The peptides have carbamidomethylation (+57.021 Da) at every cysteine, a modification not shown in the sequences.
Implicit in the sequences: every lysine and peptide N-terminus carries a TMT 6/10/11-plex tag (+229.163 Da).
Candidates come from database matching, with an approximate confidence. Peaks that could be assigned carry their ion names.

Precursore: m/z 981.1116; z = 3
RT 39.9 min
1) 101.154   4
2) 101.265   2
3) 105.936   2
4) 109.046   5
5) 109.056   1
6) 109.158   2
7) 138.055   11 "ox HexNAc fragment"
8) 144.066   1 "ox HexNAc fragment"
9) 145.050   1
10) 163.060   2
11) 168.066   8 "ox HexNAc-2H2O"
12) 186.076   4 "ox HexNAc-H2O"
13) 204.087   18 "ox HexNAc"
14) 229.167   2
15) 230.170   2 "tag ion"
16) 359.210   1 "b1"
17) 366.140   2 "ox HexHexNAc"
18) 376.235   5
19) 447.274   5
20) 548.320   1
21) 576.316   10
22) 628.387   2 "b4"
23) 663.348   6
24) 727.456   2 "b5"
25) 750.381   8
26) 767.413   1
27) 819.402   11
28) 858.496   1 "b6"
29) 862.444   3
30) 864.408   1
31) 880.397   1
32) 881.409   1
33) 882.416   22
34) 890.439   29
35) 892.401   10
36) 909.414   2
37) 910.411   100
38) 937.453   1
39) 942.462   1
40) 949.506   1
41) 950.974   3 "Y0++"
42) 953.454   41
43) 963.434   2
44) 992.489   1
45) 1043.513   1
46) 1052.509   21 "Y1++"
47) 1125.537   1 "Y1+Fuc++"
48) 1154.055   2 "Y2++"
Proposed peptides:
1) ELGVVMYNCSCLAR plus an N-glycan near 1038 Da; its composition is open, taking the precursor as the M+2 isotope peak, probable
Measured neutral mass: 2940.313 Da

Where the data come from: The sample originates from Rattus norvegicus. Recorded for this sample: material: adenohypophysis; multiplexed conditions: negative control and GnRH (gonadorelin) treated. Digestion enzyme: trypsin. Mass spectrometer: Q Exactive HF. Fragmentation method: HCD.